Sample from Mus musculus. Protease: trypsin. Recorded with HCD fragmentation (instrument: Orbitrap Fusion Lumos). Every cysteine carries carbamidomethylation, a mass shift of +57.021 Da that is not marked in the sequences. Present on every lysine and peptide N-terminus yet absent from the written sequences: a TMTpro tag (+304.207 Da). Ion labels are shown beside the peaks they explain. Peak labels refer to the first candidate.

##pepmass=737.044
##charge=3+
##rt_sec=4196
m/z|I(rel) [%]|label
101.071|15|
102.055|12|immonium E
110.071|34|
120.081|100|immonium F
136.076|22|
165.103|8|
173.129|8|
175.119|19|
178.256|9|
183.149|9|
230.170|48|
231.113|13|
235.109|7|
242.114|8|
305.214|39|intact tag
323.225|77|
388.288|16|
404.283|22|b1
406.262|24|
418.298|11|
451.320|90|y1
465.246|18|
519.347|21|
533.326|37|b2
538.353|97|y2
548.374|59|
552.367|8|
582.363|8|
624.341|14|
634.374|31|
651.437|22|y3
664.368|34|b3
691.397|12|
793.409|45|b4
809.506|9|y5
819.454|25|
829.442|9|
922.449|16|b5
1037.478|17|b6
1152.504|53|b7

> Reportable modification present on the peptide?
No modifications to list.

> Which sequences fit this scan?
VEMEEDDFTASLSK [99%]